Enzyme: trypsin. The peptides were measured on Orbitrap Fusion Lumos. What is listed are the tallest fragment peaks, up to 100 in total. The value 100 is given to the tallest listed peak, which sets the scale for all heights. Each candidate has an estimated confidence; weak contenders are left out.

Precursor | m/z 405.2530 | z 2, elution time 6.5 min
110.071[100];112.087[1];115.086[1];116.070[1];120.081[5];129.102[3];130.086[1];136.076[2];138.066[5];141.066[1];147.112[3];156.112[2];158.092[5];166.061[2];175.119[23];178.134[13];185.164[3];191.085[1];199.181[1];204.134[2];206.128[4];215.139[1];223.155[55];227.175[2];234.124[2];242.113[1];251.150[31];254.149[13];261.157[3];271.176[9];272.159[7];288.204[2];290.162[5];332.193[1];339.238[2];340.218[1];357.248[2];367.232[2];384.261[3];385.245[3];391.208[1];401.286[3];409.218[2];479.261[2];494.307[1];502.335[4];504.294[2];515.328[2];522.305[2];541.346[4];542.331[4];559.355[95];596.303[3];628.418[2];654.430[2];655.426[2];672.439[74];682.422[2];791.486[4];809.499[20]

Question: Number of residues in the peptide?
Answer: Number of residues: 7.

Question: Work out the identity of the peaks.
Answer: {"y1 +R": 175.119, "y2 +L": 288.204, "y3 +L": 401.286, "y4 +T": 502.335, "y5 +G": 559.355, "y6 +L": 672.439, "b2 +HL": 251.150, "b4 +GT": 409.218, "b5 +L": 522.305, "y1-NH3": 158.092, "y2-NH3": 271.176, "y3-NH3": 384.261, "y5-H2O": 541.346, "y5-NH3": 542.331, "y6-H2O": 654.430, "b3-H2O": 290.162, "b4-H2O": 391.208, "b5-H2O": 504.294, "a2": 223.155, "a5": 494.307, "prec": 809.499, "internal-LL-CO": 199.181, "internal-TL": 215.139, "internal-LL": 227.175, "internal-LGT-H2O": 254.149, "internal-LGT": 272.159, "internal-LGTL": 385.245, "imm. H": 110.071, "imm. R-NH3": 112.087}

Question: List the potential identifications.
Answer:
1) HLGTLLR (confidence 0.99)

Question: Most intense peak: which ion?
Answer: Ion: imm. H. m/z: 110.071. Corresponds to the immonium ion of histidine.